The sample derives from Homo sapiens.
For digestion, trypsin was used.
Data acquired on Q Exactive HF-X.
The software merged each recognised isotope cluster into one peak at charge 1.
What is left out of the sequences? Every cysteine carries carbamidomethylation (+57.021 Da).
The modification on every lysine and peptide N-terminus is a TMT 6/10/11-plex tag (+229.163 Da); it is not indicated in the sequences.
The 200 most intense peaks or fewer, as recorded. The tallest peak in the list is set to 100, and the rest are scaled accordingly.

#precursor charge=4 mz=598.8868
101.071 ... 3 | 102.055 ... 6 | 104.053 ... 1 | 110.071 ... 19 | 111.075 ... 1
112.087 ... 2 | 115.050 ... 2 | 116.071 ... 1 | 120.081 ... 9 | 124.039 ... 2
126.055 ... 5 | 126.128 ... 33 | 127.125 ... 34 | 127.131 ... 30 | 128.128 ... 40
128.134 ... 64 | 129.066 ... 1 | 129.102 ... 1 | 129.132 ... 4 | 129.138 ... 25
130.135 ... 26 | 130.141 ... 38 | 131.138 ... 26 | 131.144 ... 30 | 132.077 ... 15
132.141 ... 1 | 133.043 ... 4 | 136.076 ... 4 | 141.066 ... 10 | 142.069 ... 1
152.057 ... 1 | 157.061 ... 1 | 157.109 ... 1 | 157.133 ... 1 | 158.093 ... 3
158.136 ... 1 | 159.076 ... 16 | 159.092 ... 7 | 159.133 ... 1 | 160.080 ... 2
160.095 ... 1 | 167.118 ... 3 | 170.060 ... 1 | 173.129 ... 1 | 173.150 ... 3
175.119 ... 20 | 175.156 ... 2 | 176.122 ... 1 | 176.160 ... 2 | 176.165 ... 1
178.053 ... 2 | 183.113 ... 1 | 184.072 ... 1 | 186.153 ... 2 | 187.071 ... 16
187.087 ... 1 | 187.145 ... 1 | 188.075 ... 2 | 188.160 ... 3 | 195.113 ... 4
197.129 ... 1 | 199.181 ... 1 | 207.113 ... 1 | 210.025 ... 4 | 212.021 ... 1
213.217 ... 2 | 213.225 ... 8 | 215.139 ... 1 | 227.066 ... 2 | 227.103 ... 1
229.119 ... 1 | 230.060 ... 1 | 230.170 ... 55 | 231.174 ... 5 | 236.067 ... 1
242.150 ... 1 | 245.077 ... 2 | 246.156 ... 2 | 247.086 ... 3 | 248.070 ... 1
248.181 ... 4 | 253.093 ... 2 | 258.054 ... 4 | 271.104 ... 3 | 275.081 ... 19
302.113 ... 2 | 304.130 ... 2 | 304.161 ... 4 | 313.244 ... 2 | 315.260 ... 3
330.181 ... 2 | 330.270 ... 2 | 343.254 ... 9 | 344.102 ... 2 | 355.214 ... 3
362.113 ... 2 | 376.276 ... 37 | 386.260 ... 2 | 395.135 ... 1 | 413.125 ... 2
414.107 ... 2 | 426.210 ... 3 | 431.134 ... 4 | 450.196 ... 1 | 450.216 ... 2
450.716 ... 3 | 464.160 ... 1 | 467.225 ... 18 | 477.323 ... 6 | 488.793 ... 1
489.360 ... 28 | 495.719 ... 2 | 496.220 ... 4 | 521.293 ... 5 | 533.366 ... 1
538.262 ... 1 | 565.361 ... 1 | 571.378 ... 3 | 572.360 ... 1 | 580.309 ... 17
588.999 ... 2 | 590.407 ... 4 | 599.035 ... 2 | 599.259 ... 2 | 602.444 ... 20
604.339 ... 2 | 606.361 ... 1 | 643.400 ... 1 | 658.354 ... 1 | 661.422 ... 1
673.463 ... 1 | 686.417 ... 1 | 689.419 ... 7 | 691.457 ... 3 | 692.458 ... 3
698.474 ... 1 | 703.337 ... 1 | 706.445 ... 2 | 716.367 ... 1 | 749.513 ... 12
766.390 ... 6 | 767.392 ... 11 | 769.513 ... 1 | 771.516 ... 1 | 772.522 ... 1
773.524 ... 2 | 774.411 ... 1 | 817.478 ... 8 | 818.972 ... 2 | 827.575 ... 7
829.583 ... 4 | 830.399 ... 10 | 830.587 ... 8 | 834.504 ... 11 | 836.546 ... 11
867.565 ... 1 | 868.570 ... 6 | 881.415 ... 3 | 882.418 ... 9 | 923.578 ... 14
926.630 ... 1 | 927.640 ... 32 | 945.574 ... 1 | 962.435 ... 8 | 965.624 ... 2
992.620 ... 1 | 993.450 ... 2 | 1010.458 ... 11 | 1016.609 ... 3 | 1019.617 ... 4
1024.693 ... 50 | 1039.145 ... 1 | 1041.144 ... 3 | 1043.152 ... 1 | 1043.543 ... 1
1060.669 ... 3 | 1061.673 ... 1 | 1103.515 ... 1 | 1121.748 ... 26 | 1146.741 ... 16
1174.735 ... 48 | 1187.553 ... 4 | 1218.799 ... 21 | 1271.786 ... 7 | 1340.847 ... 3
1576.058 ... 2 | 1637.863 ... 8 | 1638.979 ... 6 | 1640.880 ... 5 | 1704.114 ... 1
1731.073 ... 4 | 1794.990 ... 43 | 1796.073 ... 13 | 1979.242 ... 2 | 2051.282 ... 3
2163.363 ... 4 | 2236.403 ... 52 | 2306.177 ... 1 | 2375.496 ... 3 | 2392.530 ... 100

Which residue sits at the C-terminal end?
K, lysine.

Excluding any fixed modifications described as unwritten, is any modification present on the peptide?
No, there is none to report.

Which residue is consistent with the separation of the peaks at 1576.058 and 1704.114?
It works out to 128.056, which fits glutamine (Q) (residue mass 128.059).

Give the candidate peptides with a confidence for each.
{"LAFQQKPPPPPKK": 0.99}

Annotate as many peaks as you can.
y1 (376.276), y3 (830.587), y4 (927.640), y5 (1024.693), y6 (1121.748), y7 (1218.799), y8 (1576.058), y9 (1704.114), y11 (1979.242), b1 (343.254), b4 (689.419), b5 (817.478), b6 (1174.735), b7 (1271.786), a1 (315.260), a3 (533.366), a4 (661.422), a6 (1146.741), p (2392.530), Q immonium (101.071), F immonium (120.081), cleaved tag (230.170), reporter (126.128), reporter (127.125), reporter (127.131), reporter (128.128), reporter (128.134), reporter (129.132), reporter (129.138), reporter (130.135), reporter (130.141), reporter (131.138), reporter (131.144), reporter+i (132.141), cleaved tag+i (231.174)

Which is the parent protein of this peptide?
ATP-dependent clpX-like chaperone, mitochondrial (CLPX, O76031), residues 159 to 171.

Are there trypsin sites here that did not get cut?
Count: 1. Location: after K12.

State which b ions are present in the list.
b1, b4, b5, b6 and b7.

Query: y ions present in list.
y1, y3, y4, y5, y6, y7, y8, y9 and y11.